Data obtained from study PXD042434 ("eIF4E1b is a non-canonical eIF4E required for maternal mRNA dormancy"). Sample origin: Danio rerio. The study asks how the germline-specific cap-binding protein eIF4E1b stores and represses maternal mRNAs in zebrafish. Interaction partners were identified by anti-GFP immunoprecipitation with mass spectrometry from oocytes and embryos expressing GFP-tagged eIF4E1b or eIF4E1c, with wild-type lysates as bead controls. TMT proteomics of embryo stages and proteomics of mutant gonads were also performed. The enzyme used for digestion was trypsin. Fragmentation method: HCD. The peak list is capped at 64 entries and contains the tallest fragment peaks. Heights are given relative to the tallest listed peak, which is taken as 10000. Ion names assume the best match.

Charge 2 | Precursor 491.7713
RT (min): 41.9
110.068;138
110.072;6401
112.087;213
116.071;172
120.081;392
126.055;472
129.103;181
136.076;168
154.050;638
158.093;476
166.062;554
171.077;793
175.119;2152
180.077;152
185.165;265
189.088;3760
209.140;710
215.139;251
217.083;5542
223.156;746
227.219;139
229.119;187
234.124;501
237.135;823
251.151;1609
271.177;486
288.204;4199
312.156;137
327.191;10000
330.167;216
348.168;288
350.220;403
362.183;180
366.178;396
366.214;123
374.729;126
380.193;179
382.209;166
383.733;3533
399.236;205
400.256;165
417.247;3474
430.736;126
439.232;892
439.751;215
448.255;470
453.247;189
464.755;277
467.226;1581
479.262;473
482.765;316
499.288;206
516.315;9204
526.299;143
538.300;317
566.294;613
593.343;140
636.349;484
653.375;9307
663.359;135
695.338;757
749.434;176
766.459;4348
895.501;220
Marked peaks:
175.119  y1 +R
288.204  y2 +L
417.247  y3 +E
516.315  y4 +V
653.375  y5 +H
327.191  y5 2+
766.459  y6 +L
383.733  y6 2+
895.501  y7 +E
448.255  y7 2+
217.083  b2 +SE
330.167  b3 +L
467.226  b4 +H
566.294  b5 +V
695.338  b6 +E
158.093  y1-NH3
271.177  y2-NH3
399.236  y3-H2O
499.288  y4-NH3
636.349  y5-NH3
749.434  y6-NH3
374.729  y6-H2O 2+
312.156  b3-H2O
189.088  a2
439.232  a4
538.300  a5
482.765  prec-H2O 2+
209.140  int. HV-CO
223.156  int. LH-CO
229.119  int. VE
237.135  int. HV
251.151  int. LH
348.168  int. HVE-H2O
350.220  int. LHV
362.183  int. ELH-H2O
366.178  int. HVE
380.193  int. ELH
479.262  int. ELHV
110.072  imm(H)
112.087  imm(R-NH3)
Suggested sequence: SELHVELR
ID confidence: very high
Competing matches: none
Molecular formula: C42H71N13O14 | Monoisotopic mass: 981.5243 Da | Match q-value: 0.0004 | Protein: Myosin-11a isoform X1 (myh11a, A0A8M9QFE6) | Organism: Danio rerio | Neutral mass: 981.528 Da | Cleavage: one end was not made by the enzyme | Order not shown by the fragments: none